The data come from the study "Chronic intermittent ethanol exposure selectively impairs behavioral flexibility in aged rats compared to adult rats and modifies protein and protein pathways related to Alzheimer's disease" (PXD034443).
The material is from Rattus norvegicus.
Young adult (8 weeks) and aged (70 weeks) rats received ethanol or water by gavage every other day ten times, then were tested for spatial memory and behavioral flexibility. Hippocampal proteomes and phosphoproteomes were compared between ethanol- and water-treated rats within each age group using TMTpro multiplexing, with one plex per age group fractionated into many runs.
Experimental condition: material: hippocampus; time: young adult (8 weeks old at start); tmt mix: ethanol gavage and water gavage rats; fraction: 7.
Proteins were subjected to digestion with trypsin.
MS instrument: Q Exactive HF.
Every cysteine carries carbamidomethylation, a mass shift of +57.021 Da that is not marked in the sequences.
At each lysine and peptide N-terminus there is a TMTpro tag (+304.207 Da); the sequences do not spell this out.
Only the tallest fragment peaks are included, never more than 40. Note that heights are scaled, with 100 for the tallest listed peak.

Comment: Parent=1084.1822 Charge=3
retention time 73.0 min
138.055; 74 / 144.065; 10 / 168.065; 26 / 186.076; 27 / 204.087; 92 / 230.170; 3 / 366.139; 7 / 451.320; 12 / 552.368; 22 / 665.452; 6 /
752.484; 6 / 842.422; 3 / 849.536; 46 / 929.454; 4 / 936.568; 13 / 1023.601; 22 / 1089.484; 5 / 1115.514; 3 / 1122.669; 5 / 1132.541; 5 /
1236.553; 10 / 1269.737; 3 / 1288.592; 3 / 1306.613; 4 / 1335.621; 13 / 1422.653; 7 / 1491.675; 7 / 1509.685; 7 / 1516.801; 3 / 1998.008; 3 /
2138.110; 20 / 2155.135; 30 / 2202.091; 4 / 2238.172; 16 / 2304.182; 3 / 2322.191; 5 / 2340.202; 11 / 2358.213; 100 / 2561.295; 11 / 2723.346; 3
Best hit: GN(+1095.40)YSCFVSSPSITK, probable
Formula: C125[13C]14H222N22[15N]4O59S | Calculated monoisotopic mass: 3249.5242 Da | Mass error: +0.2 ppm | Explained intensity: 82% | Cleavages seen: 10 of 13 | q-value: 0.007 | From protein: Contactin-1 (Cntn1, Q63198) | Residues: 207-220 | Precursor neutral mass: 3249.525 Da
Peak annotations: HexNAc fragment (138.055), HexNAc fragment (144.065), HexNAc-2H2O (168.065), HexNAc-H2O (186.076), HexNAc (204.087), HexHexNAc (366.139), y1+ (451.320), y2+ (552.368), y3+ (665.452), y4+ (752.484), y5+ (849.536), y6+ (936.568), y7+ (1023.601), b7-NH3+ (1115.514), y8+ (1122.669), b7+ (1132.541), y9+ (1269.737), b9-H2O+ (1288.592), b9+ (1306.613), y11+ (1516.801), Y0+ (2155.135), Y1+ (2358.213), Y2+ (2561.295), Y3+ (2723.346)